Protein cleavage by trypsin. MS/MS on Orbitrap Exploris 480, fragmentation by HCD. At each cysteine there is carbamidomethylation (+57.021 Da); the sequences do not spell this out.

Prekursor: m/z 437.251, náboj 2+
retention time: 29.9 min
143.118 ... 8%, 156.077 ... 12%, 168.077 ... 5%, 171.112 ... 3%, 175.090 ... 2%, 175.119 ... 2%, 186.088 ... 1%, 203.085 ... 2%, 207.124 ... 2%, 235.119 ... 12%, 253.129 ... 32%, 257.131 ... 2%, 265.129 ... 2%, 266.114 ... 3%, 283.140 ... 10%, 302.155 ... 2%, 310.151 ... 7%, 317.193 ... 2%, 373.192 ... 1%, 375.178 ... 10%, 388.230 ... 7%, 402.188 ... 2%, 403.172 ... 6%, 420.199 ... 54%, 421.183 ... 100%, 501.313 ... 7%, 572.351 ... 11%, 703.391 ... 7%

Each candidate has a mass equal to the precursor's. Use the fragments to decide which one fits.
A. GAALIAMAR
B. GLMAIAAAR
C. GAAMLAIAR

Answer: B, GLMAIAAAR.

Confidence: 0.99
Fragment annotation:
175.119 → y1
317.193 → y3
388.230 → y4
501.313 → y5
572.351 → y6
703.391 → y7
171.112 → b2
302.155 → b3
373.192 → b4
143.118 → a2